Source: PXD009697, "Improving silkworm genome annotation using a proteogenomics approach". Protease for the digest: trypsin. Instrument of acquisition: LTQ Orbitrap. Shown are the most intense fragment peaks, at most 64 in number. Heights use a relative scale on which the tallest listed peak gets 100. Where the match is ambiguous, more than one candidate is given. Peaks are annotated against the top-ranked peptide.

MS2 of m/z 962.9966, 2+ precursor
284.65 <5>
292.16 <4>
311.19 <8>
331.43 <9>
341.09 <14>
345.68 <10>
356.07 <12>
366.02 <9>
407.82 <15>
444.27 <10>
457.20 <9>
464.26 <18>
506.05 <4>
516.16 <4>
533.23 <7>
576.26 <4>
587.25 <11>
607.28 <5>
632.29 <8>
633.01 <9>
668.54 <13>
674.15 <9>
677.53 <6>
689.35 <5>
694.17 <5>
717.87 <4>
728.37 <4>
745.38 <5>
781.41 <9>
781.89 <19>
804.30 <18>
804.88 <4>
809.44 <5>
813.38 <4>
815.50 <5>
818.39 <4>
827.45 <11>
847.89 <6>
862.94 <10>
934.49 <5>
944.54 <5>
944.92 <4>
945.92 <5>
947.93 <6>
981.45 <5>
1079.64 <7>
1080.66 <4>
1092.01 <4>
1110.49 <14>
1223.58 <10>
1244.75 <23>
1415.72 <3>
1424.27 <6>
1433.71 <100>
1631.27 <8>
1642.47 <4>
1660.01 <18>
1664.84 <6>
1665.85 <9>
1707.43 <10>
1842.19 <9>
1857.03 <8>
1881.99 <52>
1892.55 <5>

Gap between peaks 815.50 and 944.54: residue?
The gap equals 129.04 and corresponds to glutamate (E), which has a residue mass of 129.04.

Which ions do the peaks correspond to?
b(8)-NH3++ 464.26 | y(6) 576.26 | y(7) 689.35 | y(14)++ 781.41 | b(7) 815.50 | y(8) 818.39 | y(15)++ 862.94 | b(8) 944.54 | y(9) 981.45 | y(10) 1110.49 | y(11) 1223.58 | y(13)-H2O 1415.72 | y(13) 1433.71 | b(14) 1664.84 | b(14) M+1 1665.85

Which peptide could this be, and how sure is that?
SIYKPILEYQ[Deamidated]LAEDGGK
How sure: 99%
Runners-up: n/a

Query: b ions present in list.
b7, b8 and b14.

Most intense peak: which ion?
The m/z 1433.71 peak is y(13), meaning the last 13 residues (PILEYQLAEDGGK), charge 1+.

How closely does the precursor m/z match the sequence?
A theoretical m/z of 962.9988 puts the error at -2.2 ppm.

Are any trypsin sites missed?
There are none.